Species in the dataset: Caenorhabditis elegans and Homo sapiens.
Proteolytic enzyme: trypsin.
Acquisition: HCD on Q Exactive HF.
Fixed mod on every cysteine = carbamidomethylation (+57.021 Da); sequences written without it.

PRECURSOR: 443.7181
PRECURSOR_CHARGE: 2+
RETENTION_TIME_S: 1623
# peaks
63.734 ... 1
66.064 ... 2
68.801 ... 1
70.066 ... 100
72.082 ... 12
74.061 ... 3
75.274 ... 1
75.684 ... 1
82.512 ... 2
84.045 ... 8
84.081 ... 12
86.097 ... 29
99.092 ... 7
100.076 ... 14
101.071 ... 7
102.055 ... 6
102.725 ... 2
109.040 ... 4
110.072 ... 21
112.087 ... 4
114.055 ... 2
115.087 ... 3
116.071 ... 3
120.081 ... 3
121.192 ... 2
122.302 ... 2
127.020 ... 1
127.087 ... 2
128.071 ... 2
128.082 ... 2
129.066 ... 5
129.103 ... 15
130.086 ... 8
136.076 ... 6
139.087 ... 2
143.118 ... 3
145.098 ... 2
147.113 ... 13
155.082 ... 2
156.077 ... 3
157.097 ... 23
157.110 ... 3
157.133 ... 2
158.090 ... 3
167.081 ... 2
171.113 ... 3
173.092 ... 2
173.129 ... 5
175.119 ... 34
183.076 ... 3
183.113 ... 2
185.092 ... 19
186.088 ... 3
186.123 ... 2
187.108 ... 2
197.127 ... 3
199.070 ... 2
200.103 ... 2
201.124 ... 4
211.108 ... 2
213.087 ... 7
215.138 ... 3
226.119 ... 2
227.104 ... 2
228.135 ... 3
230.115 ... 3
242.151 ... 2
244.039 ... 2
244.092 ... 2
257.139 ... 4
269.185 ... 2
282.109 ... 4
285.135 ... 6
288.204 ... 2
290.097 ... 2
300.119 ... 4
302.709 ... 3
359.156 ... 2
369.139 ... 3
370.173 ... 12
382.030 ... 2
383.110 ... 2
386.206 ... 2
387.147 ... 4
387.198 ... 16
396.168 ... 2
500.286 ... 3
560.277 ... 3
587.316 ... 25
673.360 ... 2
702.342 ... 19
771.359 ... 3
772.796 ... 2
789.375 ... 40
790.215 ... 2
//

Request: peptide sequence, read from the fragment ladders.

Converting the precursor at m/z 443.7181 (2+) to neutral mass gives 885.422 Da.

Starting from water plus a proton (19.018), the y series reads from the C-terminus:
y1 175.119: +156.101 = R
y3 387.198: +212.079 = a gap (could be D + P, in either order)
y4 500.286: +113.088 = L/I
y5 587.316: +87.030 = S
y6 702.342: +115.026 = D
y7 789.375: +87.033 = S
Remaining mass between the last y ion and MH+: 97.05 = P

b series read N-terminus first; origin at a proton (1.007):
b2 185.092: +184.085 = a gap (could be P + S, in either order)
b3 300.119: +115.027 = D
b4 387.147: +87.028 = S

That gives PSDSL[212.079]R; these steps do not settle the rest. Any L could be I.

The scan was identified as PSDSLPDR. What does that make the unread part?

The gap of 212.079 is PD, calculated 212.080.
The peptide's calculated mass is 885.419 Da.

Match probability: 0.99
Explained peaks: immonium P 70.066, y7 789.375, y1 175.119, immonium L/I 86.097, y5 587.316, a2 157.097, b2 185.092, y6 702.342, y3 387.198, y3-NH3 370.173, internal PD 213.087, internal SL-CO 173.129, b3 300.119, internal SL 201.124, b3-H2O 282.109, immonium R-NH3 112.087, b4 387.147, y7-H2O 771.359, y4 500.286, y1-H2O 157.110, y1-NH3 158.090, b4-H2O 369.139, internal SL-H2O 183.113, internal SDS 290.097, b2-H2O 167.081, a4 359.156